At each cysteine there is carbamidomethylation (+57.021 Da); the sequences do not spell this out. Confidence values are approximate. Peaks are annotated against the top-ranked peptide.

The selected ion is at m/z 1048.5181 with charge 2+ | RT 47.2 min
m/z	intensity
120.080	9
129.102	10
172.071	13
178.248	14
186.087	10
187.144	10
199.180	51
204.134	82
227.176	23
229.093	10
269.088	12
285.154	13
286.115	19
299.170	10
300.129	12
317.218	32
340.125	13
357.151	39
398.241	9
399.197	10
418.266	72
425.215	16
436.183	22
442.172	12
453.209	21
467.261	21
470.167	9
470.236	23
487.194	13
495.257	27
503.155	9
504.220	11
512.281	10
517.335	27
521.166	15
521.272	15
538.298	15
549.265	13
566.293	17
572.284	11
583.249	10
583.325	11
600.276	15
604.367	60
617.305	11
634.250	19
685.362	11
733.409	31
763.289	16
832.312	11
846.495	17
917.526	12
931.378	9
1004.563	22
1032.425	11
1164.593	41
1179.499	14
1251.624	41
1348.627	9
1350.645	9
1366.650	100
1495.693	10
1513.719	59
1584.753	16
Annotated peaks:
m/z 204.134: y2 +GK
m/z 317.218: y3 +I
m/z 418.266: y4 +T
m/z 517.335: y5 +V
m/z 604.367: y6 +S
m/z 733.409: y7 +E
m/z 846.495: y8 +L
m/z 917.526: y9 +A
m/z 1004.563: y10 +S
m/z 1164.593: y11 +C
m/z 1251.624: y12 +S
m/z 1366.650: y13 +N[+0.9840]
m/z 1513.719: y14 +F
m/z 1584.753: y15 +A
m/z 227.176: b2 +II
m/z 398.241: b4 +GN
m/z 512.281: b5 +N
m/z 583.325: b6 +A
m/z 1179.499: b11
m/z 129.102: y1-H2O
m/z 617.305: y12-H2O++
m/z 495.257: b5-NH3
m/z 566.293: b6-NH3
m/z 199.180: a2
m/z 172.071: internal GN
m/z 186.087: internal NA
m/z 229.093: internal NN
m/z 285.154: internal IGN
m/z 286.115: internal GNN
m/z 300.129: internal NNA
m/z 357.151: internal GNNA
m/z 399.197: internal IGNN
m/z 120.080: imm. F
Plausible peptides: {"IIGNNAFN[+0.9840]SCSALESVTIGK": "firm, 99%"}
Theoretical neutral mass: 2095.0256 Da
Mass error: -1.9 ppm
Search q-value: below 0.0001
Order taken from the database: G3-N4, G19-K20

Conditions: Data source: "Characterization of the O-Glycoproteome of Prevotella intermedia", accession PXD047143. This sample is of Prevotella intermedia ATCC 25611 = DSM 20706 origin. Experimental condition: strain: ATCC 25611. The enzyme used for digestion was trypsin. The mass spectrometer used for acquisition was Orbitrap Fusion Lumos.